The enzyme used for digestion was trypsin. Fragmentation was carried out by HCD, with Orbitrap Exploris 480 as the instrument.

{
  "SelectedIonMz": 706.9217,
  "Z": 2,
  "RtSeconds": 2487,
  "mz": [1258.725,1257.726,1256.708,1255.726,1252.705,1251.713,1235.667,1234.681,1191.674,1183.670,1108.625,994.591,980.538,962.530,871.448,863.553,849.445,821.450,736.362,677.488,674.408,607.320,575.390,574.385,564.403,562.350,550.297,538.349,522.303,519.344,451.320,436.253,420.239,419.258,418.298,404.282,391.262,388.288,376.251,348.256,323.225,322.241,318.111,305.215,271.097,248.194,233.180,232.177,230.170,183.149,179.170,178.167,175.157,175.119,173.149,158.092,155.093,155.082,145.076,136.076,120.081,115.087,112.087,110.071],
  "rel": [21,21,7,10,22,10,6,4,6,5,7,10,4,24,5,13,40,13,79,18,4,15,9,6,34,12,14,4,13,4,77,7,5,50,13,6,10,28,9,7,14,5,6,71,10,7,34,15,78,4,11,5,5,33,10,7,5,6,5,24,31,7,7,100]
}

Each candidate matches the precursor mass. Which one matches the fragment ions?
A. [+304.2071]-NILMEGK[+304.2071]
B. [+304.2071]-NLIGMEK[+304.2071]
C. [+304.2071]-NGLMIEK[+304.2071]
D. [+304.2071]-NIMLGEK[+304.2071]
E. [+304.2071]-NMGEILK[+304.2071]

[+304.2071]-NMGEILK[+304.2071] (E). For the b and y ions, the match counts are 4 for A, 4 for B, 4 for C, 4 for D and 11 for E.

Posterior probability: 99%
Interpreted peaks:
y1: 451.320
y2: 564.403
y3: 677.488
y5: 863.553
y6: 994.591
b1: 419.258
b2: 550.297
b3: 607.320
b4: 736.362
b5: 849.445
b6: 962.530
a1: 391.262
a2: 522.303
a5: 821.450
int(MGE): 318.111
tag ion: 305.215